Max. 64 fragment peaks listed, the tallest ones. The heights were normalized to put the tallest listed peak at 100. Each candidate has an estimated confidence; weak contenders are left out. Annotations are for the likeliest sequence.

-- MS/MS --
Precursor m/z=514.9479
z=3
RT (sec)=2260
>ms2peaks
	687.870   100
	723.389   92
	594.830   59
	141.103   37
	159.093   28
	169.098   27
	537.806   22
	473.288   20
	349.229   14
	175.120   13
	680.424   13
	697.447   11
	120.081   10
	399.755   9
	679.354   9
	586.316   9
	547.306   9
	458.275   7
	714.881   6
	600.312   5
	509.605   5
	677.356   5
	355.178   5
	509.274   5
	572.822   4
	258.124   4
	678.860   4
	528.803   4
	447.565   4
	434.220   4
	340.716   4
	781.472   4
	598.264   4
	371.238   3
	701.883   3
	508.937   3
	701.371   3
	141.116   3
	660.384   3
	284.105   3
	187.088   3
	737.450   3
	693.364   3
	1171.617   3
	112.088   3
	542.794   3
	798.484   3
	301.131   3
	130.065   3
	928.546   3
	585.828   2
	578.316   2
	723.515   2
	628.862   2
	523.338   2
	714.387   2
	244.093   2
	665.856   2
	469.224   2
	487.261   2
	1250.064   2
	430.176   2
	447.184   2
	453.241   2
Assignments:
y(11) 2+ 687.870
y(12) 2+ 723.389
y(10) 2+ 594.830
a(2) 141.103
imm W 159.093
b(2) 169.098
y(9) 2+ 537.806
y(8) 2+ 473.288
y(6) 2+ 349.229
y(1) 175.120
y(6)-NH3 680.424
y(6) 697.447
imm F 120.081
y(7) 2+ 399.755
y(11)-NH3 2+ 679.354
y(10)-NH3 2+ 586.316
y(12)-NH3 2+ 714.881
prec-NH3 3+ iso1 509.605
b(3) 355.178
prec-NH3 3+ 509.274
internal-AW 258.124
y(11)-H2O 2+ 678.860
y(9)-H2O 2+ 528.803
y(6)-NH3 2+ 340.716
y(7)-NH3 781.472
b(5) 598.264
prec-H2O 3+ 508.937
y(10)-NH3 1171.617
imm R-NH3 112.088
internal-WN 301.131
y(8)-NH3 928.546
y(10)-H2O 2+ 585.828
internal-PGLVR 523.338
y(12)-H2O 2+ 714.387
internal-NE 244.093
b(4) 469.224
internal-WNE 430.176
Best hit: PAWNEFTPGLVRR (very strong)
Modified residues: none
Intensity explained: 86%
Cleavages seen: 8 of 12
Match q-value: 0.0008
From protein: Indolepyruvate oxidoreductase subunit IorA (SAMN02745219_02830, A0A1M6KAT7)
Position in protein: 302-314
Order taken from the database: P8-R12

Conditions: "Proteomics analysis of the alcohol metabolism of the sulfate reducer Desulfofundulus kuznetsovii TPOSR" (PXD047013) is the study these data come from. This sample is of Desulfofundulus sp. TPOSR origin. Recorded for this sample: strain: TPOSR (DSM 110707); genome: GCF_011393055.1; material: cells; treatment: lactate (20 mM) as electron donor; time: mid-exponential phase. The peptides result from digestion with trypsin. Data were collected with HCD fragmentation on Orbitrap Exploris 480.